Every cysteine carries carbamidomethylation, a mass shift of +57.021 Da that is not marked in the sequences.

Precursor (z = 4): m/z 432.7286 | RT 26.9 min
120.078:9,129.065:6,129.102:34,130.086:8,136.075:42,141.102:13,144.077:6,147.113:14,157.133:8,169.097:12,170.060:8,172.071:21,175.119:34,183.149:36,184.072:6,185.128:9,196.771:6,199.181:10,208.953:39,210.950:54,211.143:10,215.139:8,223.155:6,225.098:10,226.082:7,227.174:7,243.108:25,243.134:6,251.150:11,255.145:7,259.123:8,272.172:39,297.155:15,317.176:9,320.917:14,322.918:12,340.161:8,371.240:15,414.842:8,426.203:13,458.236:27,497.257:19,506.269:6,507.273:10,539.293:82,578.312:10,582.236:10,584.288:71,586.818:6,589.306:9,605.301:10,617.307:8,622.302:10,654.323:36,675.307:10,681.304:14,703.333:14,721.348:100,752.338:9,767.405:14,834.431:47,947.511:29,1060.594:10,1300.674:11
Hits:
1. NGAPAQELLLHSANHR: 0.99
Modified residues: none
Chemical formula: C73H118N26O23
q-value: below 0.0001
Protein match: Uncharacterized protein (SMACR_05320, A0A8S8ZZW7)
Location: 81-96
Taxon: Sordaria macrospora
Observed mass: 1726.885 Da
Residues the ladder does not order: N1-G2, A5-E7, A13-H15
Peak assignments: y1 (175.12); y4 (497.26); y5 (584.29); y6 (721.35); y7 (834.43); y8 (947.51); y9 (1060.59); b2 (172.07); b3 (243.11); b4 (340.16); y6-H2O (703.33); y11-NH3 (1300.67); b3-H2O (225.10); b3-NH3 (226.08); a2 (144.08); int PAQ (297.16)

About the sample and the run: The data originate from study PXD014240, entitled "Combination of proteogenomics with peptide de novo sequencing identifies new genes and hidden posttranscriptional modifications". The sample comes from Sordaria macrospora. The sample: strain: R19027 (wild type); genotype: wild type; genome: PRJNA391581; material: mycelium; time: 7 days; medium: BMM liquid medium; method: trypsin digestion, pH 8. The proteins had been digested by trypsin.